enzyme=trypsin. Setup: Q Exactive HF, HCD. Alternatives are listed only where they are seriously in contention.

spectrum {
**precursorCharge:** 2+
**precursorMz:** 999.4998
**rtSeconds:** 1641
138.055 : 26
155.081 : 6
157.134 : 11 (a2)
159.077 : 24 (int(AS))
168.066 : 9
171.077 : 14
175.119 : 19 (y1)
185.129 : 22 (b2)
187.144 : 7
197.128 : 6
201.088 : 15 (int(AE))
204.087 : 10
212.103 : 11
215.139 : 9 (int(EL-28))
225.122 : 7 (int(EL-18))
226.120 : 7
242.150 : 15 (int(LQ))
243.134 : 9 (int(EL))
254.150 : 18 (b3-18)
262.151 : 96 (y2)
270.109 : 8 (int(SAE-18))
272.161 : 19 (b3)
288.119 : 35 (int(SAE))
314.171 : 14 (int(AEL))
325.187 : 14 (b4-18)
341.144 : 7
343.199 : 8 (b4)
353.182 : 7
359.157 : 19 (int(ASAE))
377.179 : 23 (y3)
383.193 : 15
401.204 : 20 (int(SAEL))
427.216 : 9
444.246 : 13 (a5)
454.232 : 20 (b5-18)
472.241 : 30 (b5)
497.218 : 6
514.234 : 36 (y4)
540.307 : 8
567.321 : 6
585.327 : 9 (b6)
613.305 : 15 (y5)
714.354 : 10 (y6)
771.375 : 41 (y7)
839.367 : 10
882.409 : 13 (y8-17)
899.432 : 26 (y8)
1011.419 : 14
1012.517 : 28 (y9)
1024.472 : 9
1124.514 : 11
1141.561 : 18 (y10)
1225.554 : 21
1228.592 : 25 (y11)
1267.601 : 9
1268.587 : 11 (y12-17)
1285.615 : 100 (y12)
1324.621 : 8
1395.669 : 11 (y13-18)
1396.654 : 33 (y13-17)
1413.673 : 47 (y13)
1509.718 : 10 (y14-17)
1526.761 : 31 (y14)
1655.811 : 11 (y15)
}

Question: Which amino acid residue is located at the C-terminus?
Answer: R = arginine.

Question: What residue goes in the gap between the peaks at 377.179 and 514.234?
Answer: With a residue mass of 137.059, histidine (H) matches the gap of 137.055.

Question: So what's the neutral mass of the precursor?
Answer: 1996.985 Da; that is (m/z − 1.00728) times 2.

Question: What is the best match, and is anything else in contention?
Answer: {"LASAELQGSELQGTVHDSR": "high"}